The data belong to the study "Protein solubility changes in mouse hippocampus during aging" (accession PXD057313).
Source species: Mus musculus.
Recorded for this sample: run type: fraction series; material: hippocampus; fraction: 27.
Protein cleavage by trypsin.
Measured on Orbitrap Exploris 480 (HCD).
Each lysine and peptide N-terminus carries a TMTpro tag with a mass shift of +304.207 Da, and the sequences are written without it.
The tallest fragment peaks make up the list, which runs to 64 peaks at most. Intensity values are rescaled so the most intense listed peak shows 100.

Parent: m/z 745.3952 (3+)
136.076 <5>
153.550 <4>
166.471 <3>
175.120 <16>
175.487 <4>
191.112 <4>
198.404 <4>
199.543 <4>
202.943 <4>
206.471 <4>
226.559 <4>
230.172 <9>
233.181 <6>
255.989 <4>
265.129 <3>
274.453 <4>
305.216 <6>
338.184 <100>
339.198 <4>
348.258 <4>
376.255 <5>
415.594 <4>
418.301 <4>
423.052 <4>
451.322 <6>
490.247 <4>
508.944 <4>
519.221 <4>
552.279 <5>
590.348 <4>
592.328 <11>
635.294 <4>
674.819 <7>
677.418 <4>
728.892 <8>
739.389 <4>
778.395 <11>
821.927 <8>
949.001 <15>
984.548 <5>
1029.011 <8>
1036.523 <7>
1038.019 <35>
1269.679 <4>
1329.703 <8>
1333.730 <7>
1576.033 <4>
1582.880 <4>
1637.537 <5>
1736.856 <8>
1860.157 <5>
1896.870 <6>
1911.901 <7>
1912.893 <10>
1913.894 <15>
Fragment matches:
y1 175.120
y2 338.184
y4 552.279
y10^2+ 728.892
y12^2+ 821.927
b1 376.255
b3 592.328
b5 778.395
b13^2+ 949.001
a1 348.258
prec-H2O^3+ 739.389
imm(Y) 136.076
intact tag 305.216
Interpretation: ATDADTGKNAEVDYR (90%)
Elemental formula: C82[13C]14H154N22[15N]4O34
Precursor error: +7.4 ppm
Intensity explained: 44%
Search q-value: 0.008
Protein match: Cadherin-10 (Cdh10, P70408)
Protein positions: 293-307